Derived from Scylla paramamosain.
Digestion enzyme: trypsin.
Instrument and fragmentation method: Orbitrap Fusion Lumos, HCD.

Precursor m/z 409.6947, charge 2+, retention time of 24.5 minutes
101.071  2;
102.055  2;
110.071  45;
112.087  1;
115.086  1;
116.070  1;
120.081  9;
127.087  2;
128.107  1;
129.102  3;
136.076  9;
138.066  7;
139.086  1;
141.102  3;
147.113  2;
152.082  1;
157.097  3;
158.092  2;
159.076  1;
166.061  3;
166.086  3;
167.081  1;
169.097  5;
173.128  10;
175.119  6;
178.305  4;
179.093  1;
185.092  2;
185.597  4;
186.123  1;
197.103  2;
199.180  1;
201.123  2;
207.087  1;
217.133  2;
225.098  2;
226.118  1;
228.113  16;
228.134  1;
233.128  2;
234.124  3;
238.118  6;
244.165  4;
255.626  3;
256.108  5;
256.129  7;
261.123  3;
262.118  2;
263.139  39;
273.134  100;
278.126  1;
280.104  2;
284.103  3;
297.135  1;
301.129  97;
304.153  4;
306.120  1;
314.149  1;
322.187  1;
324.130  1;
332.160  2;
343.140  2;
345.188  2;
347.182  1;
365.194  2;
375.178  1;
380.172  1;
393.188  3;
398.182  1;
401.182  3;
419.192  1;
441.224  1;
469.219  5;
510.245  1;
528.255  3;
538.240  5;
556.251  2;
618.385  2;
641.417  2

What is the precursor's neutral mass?
The calculation (m/z − 1.00728) × 2 returns 817.375 Da.

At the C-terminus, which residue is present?
Phenylalanine, symbol F.

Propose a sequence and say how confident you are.
HYPASPF (very likely)

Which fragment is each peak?
110.071	Imm-H
120.081	Imm-F
136.076	Imm-Y
141.102	int. PA-CO
157.097	int. SP-CO
159.076	int. AS
166.086	y1
167.081	int. SP-H2O
169.097	int. PA
185.092	int. SP
233.128	int. YP-CO
238.118	int. PAS-H2O
256.129	int. PAS
261.123	int. YP
263.139	y2
273.134	a2
301.129	b2
332.160	y3-H2O
380.172	b3-H2O
398.182	b3
401.182	parent-NH3(2+)
419.192	int. YPAS
441.224	a4
469.219	b4
528.255	a5
538.240	b5-H2O
556.251	b5